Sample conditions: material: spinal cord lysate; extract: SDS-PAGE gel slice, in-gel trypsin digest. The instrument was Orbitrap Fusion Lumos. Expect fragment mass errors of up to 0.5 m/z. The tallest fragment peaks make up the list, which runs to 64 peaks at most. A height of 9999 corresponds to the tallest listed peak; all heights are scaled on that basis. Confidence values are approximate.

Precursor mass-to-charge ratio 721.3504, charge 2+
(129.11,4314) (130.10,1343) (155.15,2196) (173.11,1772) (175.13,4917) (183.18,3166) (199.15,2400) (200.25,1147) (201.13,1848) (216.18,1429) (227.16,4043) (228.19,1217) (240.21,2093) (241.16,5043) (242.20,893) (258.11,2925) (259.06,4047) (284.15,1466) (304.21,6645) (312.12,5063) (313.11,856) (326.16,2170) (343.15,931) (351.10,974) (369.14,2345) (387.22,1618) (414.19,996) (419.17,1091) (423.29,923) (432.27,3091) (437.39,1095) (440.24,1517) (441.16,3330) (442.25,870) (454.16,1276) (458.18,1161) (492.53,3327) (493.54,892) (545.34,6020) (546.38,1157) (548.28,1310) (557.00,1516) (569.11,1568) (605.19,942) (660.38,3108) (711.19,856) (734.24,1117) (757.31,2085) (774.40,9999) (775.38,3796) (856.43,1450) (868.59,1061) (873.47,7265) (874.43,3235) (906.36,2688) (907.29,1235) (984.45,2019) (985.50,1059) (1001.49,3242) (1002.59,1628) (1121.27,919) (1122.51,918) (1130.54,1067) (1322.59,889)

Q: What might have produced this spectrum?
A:
  [Ammonia-loss]-QAEEQVNDLKER	near certain

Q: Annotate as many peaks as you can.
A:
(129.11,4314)[unknown] (130.10,1343)[unknown] (155.15,2196)[a2] (173.11,1772)[unknown] (175.13,4917)[y1] (183.18,3166)[b2] (199.15,2400)[unknown] (200.25,1147)[unknown] (201.13,1848)[unknown] (216.18,1429)[unknown] (227.16,4043)[unknown] (228.19,1217)[unknown] (240.21,2093)[unknown] (241.16,5043)[unknown] (242.20,893)[unknown] (258.11,2925)[unknown] (259.06,4047)[unknown] (284.15,1466)[a3] (304.21,6645)[y2] (312.12,5063)[b3] (313.11,856)[unknown] (326.16,2170)[unknown] (343.15,931)[unknown] (351.10,974)[unknown] (369.14,2345)[unknown] (387.22,1618)[unknown] (414.19,996)[y3-H2O] (419.17,1091)[unknown] (423.29,923)[unknown] (432.27,3091)[y3] (437.39,1095)[y7++] (440.24,1517)[unknown] (441.16,3330)[b4] (442.25,870)[b4 iso1] (454.16,1276)[unknown] (458.18,1161)[unknown] (492.53,3327)[unknown] (493.54,892)[unknown] (545.34,6020)[y4] (546.38,1157)[y4 iso1] (548.28,1310)[unknown] (557.00,1516)[unknown] (569.11,1568)[b5] (605.19,942)[unknown] (660.38,3108)[y5] (711.19,856)[unknown] (734.24,1117)[unknown] (757.31,2085)[unknown] (774.40,9999)[y6] (775.38,3796)[y6 iso1] (856.43,1450)[y7-NH3] (868.59,1061)[unknown] (873.47,7265)[y7] (874.43,3235)[y7 iso1] (906.36,2688)[unknown] (907.29,1235)[unknown] (984.45,2019)[unknown] (985.50,1059)[unknown] (1001.49,3242)[y8] (1002.59,1628)[y8 iso1] (1121.27,919)[unknown] (1122.51,918)[unknown] (1130.54,1067)[y9] (1322.59,889)[unknown]

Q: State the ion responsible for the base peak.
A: m/z: 774.40 | Ion: y6 | Description: the last 6 residues (NDLKER), charge 1+

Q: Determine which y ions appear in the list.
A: y1, y2, y3, y4, y5, y6, y7, y8 and y9.